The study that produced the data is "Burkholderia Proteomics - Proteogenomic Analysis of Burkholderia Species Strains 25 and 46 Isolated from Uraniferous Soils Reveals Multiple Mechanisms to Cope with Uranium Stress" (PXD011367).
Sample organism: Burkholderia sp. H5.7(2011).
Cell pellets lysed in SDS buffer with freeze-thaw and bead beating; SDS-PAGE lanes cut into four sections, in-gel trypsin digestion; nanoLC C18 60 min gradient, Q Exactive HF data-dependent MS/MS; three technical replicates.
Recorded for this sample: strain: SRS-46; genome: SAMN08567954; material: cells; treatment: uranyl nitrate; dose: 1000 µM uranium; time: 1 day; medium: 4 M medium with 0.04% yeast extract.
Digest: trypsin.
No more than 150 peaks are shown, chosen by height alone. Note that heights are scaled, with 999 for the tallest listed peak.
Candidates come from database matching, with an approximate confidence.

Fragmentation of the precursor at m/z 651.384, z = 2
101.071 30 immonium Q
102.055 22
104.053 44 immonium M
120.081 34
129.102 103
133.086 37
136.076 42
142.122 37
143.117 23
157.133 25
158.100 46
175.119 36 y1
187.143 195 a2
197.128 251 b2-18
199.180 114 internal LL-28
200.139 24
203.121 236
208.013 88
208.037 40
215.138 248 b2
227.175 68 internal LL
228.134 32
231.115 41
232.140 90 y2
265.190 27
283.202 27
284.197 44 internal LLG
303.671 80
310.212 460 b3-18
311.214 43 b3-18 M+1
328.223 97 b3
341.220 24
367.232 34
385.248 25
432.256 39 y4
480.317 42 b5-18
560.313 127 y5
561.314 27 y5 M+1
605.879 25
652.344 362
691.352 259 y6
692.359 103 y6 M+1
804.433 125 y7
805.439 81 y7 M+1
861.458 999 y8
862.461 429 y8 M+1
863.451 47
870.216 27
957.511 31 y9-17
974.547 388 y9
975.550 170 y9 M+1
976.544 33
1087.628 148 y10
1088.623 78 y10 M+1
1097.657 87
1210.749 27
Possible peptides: {"LTLLGLMQTVGR": "99%"}
Molecular formula: C57H104N16O16S; Intensity explained: 74%; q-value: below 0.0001; Observed mass: 1300.753 Da